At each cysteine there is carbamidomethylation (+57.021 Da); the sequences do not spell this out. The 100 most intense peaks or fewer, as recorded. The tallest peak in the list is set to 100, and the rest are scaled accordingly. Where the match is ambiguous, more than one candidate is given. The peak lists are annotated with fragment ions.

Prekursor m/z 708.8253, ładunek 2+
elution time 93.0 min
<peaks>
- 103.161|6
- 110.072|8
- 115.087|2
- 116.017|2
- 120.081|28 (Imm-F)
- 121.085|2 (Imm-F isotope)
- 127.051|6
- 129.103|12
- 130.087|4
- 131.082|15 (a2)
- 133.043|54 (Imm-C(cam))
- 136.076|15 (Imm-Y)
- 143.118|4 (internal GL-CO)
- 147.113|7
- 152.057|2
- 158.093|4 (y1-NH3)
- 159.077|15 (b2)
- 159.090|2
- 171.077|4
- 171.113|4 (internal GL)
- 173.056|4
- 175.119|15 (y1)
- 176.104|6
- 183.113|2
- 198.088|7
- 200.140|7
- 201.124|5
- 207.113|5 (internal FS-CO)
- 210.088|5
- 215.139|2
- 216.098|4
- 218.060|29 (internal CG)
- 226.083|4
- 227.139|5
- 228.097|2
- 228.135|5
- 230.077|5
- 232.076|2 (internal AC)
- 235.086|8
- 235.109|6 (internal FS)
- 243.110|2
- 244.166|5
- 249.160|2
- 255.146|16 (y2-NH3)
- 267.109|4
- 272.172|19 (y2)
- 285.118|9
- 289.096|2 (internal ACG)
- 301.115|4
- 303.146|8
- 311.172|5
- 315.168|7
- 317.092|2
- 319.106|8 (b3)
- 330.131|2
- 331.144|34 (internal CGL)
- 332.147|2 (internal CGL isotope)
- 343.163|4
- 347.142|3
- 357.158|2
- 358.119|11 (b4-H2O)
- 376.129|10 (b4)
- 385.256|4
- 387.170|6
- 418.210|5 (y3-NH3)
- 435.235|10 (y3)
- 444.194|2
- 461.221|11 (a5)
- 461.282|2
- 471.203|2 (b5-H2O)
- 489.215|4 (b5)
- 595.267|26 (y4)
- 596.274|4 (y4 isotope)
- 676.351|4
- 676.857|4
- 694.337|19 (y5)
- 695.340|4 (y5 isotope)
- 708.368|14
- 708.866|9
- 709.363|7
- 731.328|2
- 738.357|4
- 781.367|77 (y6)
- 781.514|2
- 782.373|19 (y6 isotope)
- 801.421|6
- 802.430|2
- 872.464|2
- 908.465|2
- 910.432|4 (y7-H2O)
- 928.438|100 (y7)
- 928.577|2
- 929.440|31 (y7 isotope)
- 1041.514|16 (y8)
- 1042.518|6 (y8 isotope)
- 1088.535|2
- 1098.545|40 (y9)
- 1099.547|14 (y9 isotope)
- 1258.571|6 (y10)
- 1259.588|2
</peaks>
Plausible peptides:
1. SACGLFSVCYPR (confident)
Formula: C61H93N17O18S2
Calculated mass: 1415.6326 Da
Mass error: +2.4 ppm
Share of listed intensity explained: 73%
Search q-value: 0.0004
Measured neutral mass: 1415.636 Da

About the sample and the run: Species: Homo sapiens. Recorded for this sample: material: brain tumor tissue; clinical group: meningioma. Proteins were proteolysed with trypsin. MS instrument: Q Exactive | fragmentation: HCD.